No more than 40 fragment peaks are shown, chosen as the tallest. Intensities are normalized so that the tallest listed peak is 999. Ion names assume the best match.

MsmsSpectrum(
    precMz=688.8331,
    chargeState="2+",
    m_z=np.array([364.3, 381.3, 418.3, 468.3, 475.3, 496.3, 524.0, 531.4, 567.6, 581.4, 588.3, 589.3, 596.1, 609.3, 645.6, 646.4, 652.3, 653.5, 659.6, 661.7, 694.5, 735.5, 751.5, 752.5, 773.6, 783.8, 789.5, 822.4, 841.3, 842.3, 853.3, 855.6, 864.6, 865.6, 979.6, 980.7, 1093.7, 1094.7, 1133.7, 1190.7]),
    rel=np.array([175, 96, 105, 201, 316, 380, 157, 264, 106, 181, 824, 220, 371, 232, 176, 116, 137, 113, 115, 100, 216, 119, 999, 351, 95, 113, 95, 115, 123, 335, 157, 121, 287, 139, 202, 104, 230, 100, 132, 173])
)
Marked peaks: 381.3 -> b3-NH3 | 475.3 -> y3 | 496.3 -> b4-NH3 | 588.3 -> y4 | 589.3 -> y4 13C | 596.1 -> y9^2+ | 609.3 -> b5-NH3 | 751.5 -> y5 | 752.5 -> y5 13C | 789.5 -> b6 | 864.6 -> y6 | 865.6 -> y6 13C | 979.6 -> y7 | 980.7 -> y7 13C | 1093.7 -> y8 | 1094.7 -> y8 13C | 1190.7 -> y9
Best candidate: WPNDLYLQD[Carbamidomethyl]R
Est. probability: 0.70
Precursor neutral mass: 1375.652 Da

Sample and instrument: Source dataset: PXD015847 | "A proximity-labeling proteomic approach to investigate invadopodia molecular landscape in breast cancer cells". The analysed material came from Homo sapiens. Sample details: strain: MDA-MB-231; material: cells; extract: avidin pulldown of biotinylated proteins. Cleavage enzyme: trypsin. MS/MS acquired on LTQ Orbitrap Velos. Fragment m/z values are accurate only to about 0.5.